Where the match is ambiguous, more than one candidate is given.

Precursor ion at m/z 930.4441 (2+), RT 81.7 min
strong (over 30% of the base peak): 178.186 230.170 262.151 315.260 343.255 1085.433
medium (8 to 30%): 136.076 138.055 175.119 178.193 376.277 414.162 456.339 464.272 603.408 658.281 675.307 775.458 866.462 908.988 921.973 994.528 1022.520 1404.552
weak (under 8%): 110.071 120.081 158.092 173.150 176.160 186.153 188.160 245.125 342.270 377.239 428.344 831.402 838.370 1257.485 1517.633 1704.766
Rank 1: (+229.16)-ILFGDSC(+57.02)YPSNDSR
Estimated confidence: 99%
Also possible: -
Modifications: a TMT 6/10/11-plex tag on the N-terminus and carbamidomethylation on C7
Formula: C77[13C]4H123N20[15N]O27S
Calculated monoisotopic mass: 1858.8723 Da
Share of listed intensity explained: 67%
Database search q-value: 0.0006
Taxon: Homo sapiens
Measured neutral mass: 1858.874 Da
Order not shown by the fragments: G4-D5, S6-C7, P9-D12
Assigned peaks: y1 (175.119), y2 (262.151), y6 (675.307), y7 (838.370), y9 (1085.433), y11 (1257.485), y12 (1404.552), y13 (1517.633), b1 (343.255), b2 (456.339), b3 (603.408), b5 (775.458), b7 (1022.520), y1-NH3 (158.092), y2-NH3 (245.125), y6-NH3 (658.281), a1 (315.260), a2 (428.344), a7 (994.528), int PSND (414.162), Imm-F (120.081), Imm-Y (136.076), intact tag (230.170)

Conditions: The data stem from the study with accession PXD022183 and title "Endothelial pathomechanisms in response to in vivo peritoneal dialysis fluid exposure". Sample: Homo sapiens. Peptides were produced with trypsin as the protease. Recorded with HCD fragmentation (instrument: Q Exactive).